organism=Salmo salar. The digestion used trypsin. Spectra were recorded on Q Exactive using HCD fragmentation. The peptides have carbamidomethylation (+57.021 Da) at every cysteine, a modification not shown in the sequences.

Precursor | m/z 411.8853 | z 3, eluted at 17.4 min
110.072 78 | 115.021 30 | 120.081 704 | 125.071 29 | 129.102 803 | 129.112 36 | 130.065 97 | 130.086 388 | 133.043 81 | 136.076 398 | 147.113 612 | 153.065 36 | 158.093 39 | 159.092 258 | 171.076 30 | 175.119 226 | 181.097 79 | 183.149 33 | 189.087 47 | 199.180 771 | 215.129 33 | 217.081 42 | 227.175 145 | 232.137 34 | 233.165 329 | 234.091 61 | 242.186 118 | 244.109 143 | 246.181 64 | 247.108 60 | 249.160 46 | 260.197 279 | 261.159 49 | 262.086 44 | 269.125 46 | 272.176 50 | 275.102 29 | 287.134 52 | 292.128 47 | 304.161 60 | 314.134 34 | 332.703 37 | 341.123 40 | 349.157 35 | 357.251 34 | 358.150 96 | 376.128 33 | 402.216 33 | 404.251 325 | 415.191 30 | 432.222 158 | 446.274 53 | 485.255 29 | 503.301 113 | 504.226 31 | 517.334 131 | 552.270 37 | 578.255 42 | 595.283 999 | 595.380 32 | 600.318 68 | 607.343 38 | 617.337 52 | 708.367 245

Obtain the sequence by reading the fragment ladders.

Neutral precursor mass: 1232.634 Da, from m/z 411.8853 at charge 3+.

y ions: C-terminus first, starting mass water plus a proton (19.018):
y1 147.113: +128.095 = K
y2 260.197: +113.084 = L/I
y3 446.274: +186.077 = W
y4 503.301: +57.027 = G
y5 617.337: +114.036 = N
From the end of the y ladder to the whole peptide (MH+): 616.30 = a gap, left open

Reading from the N-terminal end, the b series starts at a proton (1.007):
b2 242.186: +241.179 = a gap consistent with K + L/I
b3 402.216: +160.030 = C(+57.02)

Given the precursor mass, the b ion at 402.216 and the y ion at 617.337 break bonds that are 215.10 apart: a gap consistent with N + T, or Q + S

Together the steps give [241.179 Da]C[215.10 Da]NGWLK, with each open stretch written as its mass. L stands for leucine or isoleucine, which have the same mass.

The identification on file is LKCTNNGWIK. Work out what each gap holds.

- LK: calculated 241.179, observed 241.179
- TN: calculated 215.091, observed 215.10
The peptide's calculated mass is 1232.634 Da.

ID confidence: 99%
Peak assignments: {"y1-H2O": 129.102, "y1": 147.113, "y1-NH3": 130.086, "y2": 260.197, "immonium W": 159.092, "b2": 242.186, "y4": 503.301, "internal NGW": 358.150, "immonium C(cam)": 133.043, "y5-NH3": 600.318, "y3": 446.274, "y5": 617.337, "y9-NH3++": 552.270, "b3": 402.216, "internal CTN": 376.128, "y3-NH3++": 215.129, "internal KCTN": 504.226, "b4-H2O": 485.255}